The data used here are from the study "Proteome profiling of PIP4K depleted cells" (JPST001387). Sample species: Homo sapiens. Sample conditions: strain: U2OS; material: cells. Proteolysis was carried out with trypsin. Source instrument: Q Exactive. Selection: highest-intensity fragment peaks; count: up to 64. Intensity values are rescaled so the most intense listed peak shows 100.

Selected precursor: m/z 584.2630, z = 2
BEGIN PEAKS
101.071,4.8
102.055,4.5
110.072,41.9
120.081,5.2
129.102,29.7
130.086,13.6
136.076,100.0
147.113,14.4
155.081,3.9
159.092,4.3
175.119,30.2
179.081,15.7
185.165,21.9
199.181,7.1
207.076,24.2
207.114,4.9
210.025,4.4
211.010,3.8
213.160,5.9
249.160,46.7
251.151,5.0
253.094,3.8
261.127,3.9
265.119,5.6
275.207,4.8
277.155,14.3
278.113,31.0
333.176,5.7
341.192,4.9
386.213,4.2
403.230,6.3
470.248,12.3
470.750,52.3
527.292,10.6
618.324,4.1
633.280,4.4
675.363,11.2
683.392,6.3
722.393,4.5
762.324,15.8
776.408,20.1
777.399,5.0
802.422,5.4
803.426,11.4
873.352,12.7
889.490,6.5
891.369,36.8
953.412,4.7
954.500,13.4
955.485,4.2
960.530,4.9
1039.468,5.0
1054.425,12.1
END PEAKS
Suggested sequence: LYEEDDLDR (confident, 99%)
PTMs: none
Molecular formula: C49H74N12O21
Backbone bonds with an ion: 6 of 8
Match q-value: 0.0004
Neutral mass: 1166.511 Da
Residues whose order the peaks leave open: L7-D8
Peak assignments: imm. E = 102.055; imm. Y = 136.076; y1 = 175.119; a2 = 249.160; b2 = 277.155; y3 = 403.230; y5 = 633.280; y6 = 762.324; y7-H2O = 873.352; y7 = 891.369; y8 = 1054.425